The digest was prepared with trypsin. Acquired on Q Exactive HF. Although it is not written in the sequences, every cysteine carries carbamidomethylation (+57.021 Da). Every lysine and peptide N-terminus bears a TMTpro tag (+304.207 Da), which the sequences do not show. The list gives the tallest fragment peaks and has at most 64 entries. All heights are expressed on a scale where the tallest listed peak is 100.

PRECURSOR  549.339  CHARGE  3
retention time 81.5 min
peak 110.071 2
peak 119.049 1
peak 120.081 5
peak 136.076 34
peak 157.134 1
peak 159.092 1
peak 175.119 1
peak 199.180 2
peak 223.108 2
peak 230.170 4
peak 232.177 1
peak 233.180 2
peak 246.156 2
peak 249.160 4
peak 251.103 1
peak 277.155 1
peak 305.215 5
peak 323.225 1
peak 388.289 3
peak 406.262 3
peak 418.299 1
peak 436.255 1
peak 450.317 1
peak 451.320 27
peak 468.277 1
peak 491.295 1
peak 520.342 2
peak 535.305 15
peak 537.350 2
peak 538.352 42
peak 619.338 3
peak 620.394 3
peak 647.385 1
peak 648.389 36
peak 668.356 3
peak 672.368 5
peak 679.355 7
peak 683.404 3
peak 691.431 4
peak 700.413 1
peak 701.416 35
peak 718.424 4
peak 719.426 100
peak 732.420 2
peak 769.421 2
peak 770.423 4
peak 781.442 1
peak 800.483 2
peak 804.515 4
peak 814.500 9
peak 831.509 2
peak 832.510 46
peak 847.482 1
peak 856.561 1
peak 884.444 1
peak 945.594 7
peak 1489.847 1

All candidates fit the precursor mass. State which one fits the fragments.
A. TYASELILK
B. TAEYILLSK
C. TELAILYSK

TELAILYSK (C). Matched ions (b and y): 2 for A, 3 for B and 10 for C.

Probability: 0.99
Ions assigned: 451.320 (y1+), 538.352 (y2+), 701.416 (y3+), 814.500 (y4+), 406.262 (b1+), 535.305 (b2+), 648.389 (b3+), 719.426 (b4+), 832.510 (b5+), 945.594 (b6+), 520.342 (y2-H2O+), 683.404 (y3-H2O+), 620.394 (a3+), 691.431 (a4+), 804.515 (a5+), 223.108 (internal-YS-CO), 249.160 (internal-LY-CO), 251.103 (internal-YS), 277.155 (internal-LY), 136.076 (imm Y), 305.215 (tag ion)